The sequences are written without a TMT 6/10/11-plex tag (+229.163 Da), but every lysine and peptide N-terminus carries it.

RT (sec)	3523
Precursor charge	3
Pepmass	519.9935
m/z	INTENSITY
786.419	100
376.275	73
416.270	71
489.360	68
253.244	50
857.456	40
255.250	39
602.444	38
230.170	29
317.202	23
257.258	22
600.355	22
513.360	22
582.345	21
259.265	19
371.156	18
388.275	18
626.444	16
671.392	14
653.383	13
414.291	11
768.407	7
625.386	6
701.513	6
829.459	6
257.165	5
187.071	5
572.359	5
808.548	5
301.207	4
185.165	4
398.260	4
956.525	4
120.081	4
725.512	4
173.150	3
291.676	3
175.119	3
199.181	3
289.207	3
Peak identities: 187.071 AD internal; 230.170 whole tag; 289.207 a1; 317.202 b1; 371.156 PSAD internal; 376.275 y1; 388.275 a2; 398.260 b2-H2O; 416.270 b2; 489.360 y2; 572.359 a4; 582.345 b4-H2O; 600.355 b4; 602.444 y3; 653.383 b5-H2O; 671.392 b5; 701.513 y4; 768.407 b6-H2O; 786.419 b6; 829.459 a7; 857.456 b7; 956.525 b8
Candidate: SVPSADAVLLK
Confidence in the match: near certain, 99%
Formula: C65[13C]8H126N14[15N]2O20; Calculated mass: 1556.9543 Da; Error: +2.8 ppm; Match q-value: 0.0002; Neutral mass: 1556.959 Da; Order taken from the database: P3-S4

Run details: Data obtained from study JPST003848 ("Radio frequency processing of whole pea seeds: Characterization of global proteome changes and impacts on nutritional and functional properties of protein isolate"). organism=Lathyrus oleraceus subsp. oleraceus. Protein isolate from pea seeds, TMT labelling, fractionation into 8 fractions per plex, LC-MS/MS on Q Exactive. Sample details: material: seed protein isolate. Digested with trypsin. Which instrument? Q Exactive.